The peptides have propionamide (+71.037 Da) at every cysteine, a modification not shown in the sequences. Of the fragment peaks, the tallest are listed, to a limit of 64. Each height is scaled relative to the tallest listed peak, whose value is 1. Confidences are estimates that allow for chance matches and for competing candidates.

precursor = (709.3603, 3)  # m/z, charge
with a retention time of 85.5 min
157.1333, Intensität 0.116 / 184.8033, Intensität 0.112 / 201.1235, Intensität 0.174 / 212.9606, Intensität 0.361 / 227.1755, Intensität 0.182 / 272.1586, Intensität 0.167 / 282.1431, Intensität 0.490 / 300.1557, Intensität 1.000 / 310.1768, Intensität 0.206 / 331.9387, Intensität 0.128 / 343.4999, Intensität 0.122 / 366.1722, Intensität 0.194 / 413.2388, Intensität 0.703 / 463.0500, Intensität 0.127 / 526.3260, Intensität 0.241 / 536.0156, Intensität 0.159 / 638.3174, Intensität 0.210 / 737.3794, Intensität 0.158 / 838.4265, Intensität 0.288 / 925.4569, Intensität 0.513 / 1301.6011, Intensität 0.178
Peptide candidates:
#1 (fo)-ATVLLADINDFSTVNDVYK - 90%
Mods: formylation on the N-terminus
Monoisotopic mass: 2125.0579 Da
Cleavages seen: 9 of 18
Species: Bos taurus
Stretches of unproven order: A1-V3, A6-I8, N9-F11, N15-V17, Y18-K19
Matched peaks: {"310.1768": "y2 +YK", "638.3174": "y5 +NDV", "737.3794": "y6 +V", "838.4265": "y7 +T", "925.4569": "y8 +S", "1301.6011": "y11 +NDF", "300.1557": "b3 +(fo)-ATV", "413.2388": "b4 +L", "526.3260": "b5 +L", "282.1431": "b3-18", "272.1586": "a3", "201.1235": "int(TV)", "227.1755": "int(LL)"}

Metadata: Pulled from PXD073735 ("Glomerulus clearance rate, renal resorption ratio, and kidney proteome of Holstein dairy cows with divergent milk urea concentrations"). The analysed material came from Bos taurus. Conditions of this sample: strain: German Holstein; material: kidney cortex and medulla; medium: total mixed ration, 15% crude protein. Peptides were produced with trypsin as the protease. Measured on Q Exactive HF.